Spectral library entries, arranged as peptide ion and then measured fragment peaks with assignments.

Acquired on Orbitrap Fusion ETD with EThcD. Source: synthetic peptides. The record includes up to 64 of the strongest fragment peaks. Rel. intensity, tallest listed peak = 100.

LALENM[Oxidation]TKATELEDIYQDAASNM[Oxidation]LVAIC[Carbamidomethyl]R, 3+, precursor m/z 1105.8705
160.108 (rel. 29.7)
175.118 (rel. 40.3) y1
184.308 (rel. 10.2)
184.365 (rel. 10.1)
229.130 (rel. 47.0)
335.150 (rel. 57.6) y2
432.213 (rel. 24.1) z3
448.233 (rel. 40.1) y3
503.251 (rel. 51.7) z4
519.272 (rel. 100.0) y4
618.339 (rel. 15.7) y5
705.362 (rel. 16.1) c6
788.381 (rel. 38.0) b14^2
806.402 (rel. 44.5) c7
934.496 (rel. 27.2) c8
961.526 (rel. 10.7)
976.487 (rel. 15.9) z8
1005.537 (rel. 61.7) c9
1047.992 (rel. 11.2) b18^2
1062.538 (rel. 13.6)
1079.531 (rel. 39.8) y9
1097.006 (rel. 11.7)
1107.583 (rel. 35.8)
1136.571 (rel. 10.9)
1150.548 (rel. 24.3) y10
1151.578 (rel. 10.3)
1205.592 (rel. 14.3) z11
1221.602 (rel. 11.8) y11
1294.606 (rel. 13.7)
1306.641 (rel. 12.6) z23^2
1320.629 (rel. 11.1) z12
1321.617 (rel. 34.3) z12+H
1336.629 (rel. 12.2) y12
1338.639 (rel. 10.4)
1349.648 (rel. 24.5) b24^2
1350.125 (rel. 15.4)
1390.187 (rel. 9.9) b25-H2O^2
1399.673 (rel. 11.0)
1435.186 (rel. 10.8)
1437.179 (rel. 28.8) z25^2
1437.668 (rel. 79.6) z25^2 iso1
1446.152 (rel. 11.8)
1477.764 (rel. 44.5) c13
1501.685 (rel. 9.9) z26^2
1566.222 (rel. 12.2) y27^2
1580.252 (rel. 24.3)
1591.779 (rel. 35.2) c14-H
1593.754 (rel. 26.1) z28^2
1594.248 (rel. 73.6) z28^2 iso1
1601.264 (rel. 49.3)
1605.283 (rel. 26.4)
1607.823 (rel. 13.9)
1608.287 (rel. 23.1)
1609.242 (rel. 11.2)
1613.785 (rel. 15.3)
1621.775 (rel. 11.9)
1623.257 (rel. 14.0)
1627.778 (rel. 14.3) y14
1628.770 (rel. 52.6)
1840.873 (rel. 15.3)
1856.852 (rel. 11.7)
1996.967 (rel. 23.1) c17
1997.979 (rel. 48.0) c17 iso1
1999.008 (rel. 15.8)
Confidence: very strong